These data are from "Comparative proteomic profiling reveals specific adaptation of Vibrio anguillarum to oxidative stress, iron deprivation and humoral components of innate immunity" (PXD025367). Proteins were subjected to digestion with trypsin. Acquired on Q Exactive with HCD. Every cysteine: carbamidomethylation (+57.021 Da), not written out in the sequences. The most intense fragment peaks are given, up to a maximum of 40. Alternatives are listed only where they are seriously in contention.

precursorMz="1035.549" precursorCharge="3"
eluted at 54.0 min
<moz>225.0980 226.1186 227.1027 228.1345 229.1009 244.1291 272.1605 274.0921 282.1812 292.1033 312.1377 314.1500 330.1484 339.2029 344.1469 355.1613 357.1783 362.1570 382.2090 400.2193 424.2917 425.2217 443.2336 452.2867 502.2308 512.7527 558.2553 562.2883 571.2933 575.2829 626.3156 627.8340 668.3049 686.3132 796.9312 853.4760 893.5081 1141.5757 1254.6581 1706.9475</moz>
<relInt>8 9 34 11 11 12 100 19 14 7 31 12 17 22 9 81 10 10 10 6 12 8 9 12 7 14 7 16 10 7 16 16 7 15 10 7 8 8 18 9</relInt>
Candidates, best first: {"SHHPPQGTVTVLPALGLPMTLPSFPEQPVG": 0.90}
Monoisotopic mass: 3103.6165 Da
Backbone bonds with an ion: 9 of 29
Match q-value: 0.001
Measured neutral mass: 3103.625 Da
Residues whose order the peaks leave open: S1-H2, P4-V11, P13-G16, P18-F24, P25-E26, P28-G30
Assignments:
m/z 225.0980: b2
m/z 272.1605: y3
m/z 282.1812: int. LPA
m/z 312.1377: int. PMT-H2O
m/z 330.1484: int. PMT
m/z 339.2029: int. PALG
m/z 344.1469: b3-H2O
m/z 355.1613: int. PEQ
m/z 362.1570: b3
m/z 382.2090: y4-H2O
m/z 400.2193: y4
m/z 443.2336: int. LPMT
m/z 452.2867: int. PALGL
m/z 502.2308: int. FPEQ
m/z 512.7527: b10-H2O++
m/z 558.2553: int. PSFPE
m/z 562.2883: b11-H2O++
m/z 571.2933: b11++
m/z 626.3156: y6
m/z 627.8340: b12++
m/z 686.3132: int. PSFPEQ
m/z 796.9312: b16++
m/z 853.4760: b17++
m/z 1141.5757: b11
m/z 1254.6581: b12